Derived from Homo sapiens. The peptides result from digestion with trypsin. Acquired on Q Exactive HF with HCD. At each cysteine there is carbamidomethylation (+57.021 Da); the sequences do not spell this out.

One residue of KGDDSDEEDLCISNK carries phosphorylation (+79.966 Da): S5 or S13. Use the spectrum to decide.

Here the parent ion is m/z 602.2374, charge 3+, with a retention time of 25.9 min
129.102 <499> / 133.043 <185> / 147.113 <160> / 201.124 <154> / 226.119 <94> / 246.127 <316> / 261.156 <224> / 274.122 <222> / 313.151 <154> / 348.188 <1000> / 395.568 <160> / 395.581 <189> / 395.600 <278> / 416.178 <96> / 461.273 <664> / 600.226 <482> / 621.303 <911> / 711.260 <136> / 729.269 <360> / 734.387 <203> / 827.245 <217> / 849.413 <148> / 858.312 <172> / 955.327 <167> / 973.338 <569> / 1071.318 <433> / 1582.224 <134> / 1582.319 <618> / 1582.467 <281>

The modified residue is S5: KGDDS[+79.9663]DEEDLCISNK. For y3+ at 348.188, y4+ at 461.273 and y5+ at 621.303, S5 gives a match and placement on S13 gives none.

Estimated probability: 0.99
Peak labels:
* 147.113 = y1+
* 261.156 = y2+
* 348.188 = y3+
* 461.273 = y4+
* 621.303 = y5+
* 734.387 = y6+
* 849.413 = y7+
* 416.178 = b4+
* 827.245 = b7+
* 1071.318 = b9+
* 129.102 = y1-H2O+
* 600.226 = b6-H3PO4+
* 858.312 = b8-H3PO4+
* 973.338 = b9-H3PO4+
* 201.124 = int IS
* 246.127 = int LC-CO
* 274.122 = int LC
* 133.043 = imm C(cam)